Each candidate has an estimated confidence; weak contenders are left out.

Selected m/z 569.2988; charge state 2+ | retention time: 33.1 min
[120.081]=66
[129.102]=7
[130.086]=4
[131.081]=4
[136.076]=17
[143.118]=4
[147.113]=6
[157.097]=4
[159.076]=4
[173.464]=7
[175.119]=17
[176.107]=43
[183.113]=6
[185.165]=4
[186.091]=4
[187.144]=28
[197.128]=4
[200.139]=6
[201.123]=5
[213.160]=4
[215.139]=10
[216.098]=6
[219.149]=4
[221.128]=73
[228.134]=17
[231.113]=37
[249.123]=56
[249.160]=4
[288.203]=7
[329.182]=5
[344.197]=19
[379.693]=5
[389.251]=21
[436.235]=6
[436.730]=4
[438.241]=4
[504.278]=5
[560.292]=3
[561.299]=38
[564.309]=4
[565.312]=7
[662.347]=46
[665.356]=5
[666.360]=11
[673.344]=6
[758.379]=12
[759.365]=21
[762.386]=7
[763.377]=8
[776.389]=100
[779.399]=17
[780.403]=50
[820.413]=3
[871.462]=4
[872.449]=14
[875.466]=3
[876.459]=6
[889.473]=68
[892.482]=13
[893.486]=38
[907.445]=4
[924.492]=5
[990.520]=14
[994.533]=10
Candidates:
- FTINTGDTIR (99%)
Mods: none
Elemental formula: C49H80N14O17
Calculated mass: 1136.5826 Da
Mass error: +0.4 ppm
Bond coverage: 9 of 9
Precursor neutral mass: 1136.583 Da
Order taken from the database: none
Peaks accounted for:
m/z 175.119: y1 +R
m/z 288.203: y2 +I
m/z 389.251: y3 +T
m/z 504.278: y4 +D
m/z 561.299: y5 +G
m/z 662.347: y6 +T
m/z 776.389: y7 +N
m/z 889.473: y8 +I
m/z 990.520: y9 +T
m/z 249.123: b2 +FT
m/z 758.379: y7-18
m/z 759.365: y7-17
m/z 379.693: y7-18^2+
m/z 871.462: y8-18
m/z 872.449: y8-17
m/z 436.235: y8-18^2+
m/z 436.730: y8-17^2+
m/z 231.113: b2-18
m/z 344.197: b3-18
m/z 221.128: a2
m/z 560.292: precursor-18^2+
m/z 131.081: int TG-28
m/z 159.076: int TG
m/z 187.144: int TI-28
m/z 197.128: int TI-18
m/z 200.139: int IN-28
m/z 215.139: int TI
m/z 216.098: int NT
m/z 228.134: int IN
m/z 329.182: int TIN
m/z 120.081: imm F

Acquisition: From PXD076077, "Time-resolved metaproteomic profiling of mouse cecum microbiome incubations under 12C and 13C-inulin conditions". Proteolytic enzyme: trypsin. Acquisition: HCD on Orbitrap Fusion.